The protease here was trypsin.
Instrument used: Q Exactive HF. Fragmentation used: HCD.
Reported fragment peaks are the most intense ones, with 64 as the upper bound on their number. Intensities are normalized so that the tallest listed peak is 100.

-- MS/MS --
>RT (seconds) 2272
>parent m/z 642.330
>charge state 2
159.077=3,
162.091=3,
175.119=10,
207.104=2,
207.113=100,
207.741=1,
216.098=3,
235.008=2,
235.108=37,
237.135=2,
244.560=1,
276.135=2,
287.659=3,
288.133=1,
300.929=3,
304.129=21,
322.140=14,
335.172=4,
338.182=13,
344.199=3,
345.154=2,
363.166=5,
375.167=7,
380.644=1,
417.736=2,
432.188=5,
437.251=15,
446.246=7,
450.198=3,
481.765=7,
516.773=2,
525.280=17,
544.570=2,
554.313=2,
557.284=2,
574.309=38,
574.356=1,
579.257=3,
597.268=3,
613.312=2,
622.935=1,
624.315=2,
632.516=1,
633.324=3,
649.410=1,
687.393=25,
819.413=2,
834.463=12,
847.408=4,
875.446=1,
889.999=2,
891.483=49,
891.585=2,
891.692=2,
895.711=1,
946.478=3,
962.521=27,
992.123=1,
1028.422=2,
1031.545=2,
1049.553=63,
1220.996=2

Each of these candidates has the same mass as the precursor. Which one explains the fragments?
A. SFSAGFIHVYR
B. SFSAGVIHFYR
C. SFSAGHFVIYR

SFSAGFIHVYR, candidate A.

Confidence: 99%
Annotation: [(175.119, "y_1 +R"), (338.182, "y_2 +Y"), (437.251, "y_3 +V"), (574.309, "y_4 +H"), (687.393, "y_5 +I"), (344.199, "y_5(2+)"), (834.463, "y_6 +F"), (417.736, "y_6(2+)"), (891.483, "y_7 +G"), (446.246, "y_7(2+)"), (962.521, "y_8 +A"), (481.765, "y_8(2+)"), (1049.553, "y_9 +S"), (525.280, "y_9(2+)"), (235.108, "b_2 +SF"), (322.140, "b_3 +S"), (450.198, "b_5 +AG"), (597.268, "b_6 +F"), (847.408, "b_8 +IH"), (946.478, "b_9 +V"), (557.284, "y_4-NH3"), (1031.545, "y_9-H2O"), (304.129, "b_3-H2O"), (375.167, "b_4-H2O"), (432.188, "b_5-H2O"), (579.257, "b_6-H2O"), (207.113, "a_2"), (819.413, "a_8"), (633.324, "prec-H2O(2+)"), (159.077, "SA internal"), (216.098, "SAG internal"), (237.135, "HV internal"), (276.135, "AGF internal"), (363.166, "FSAG internal")]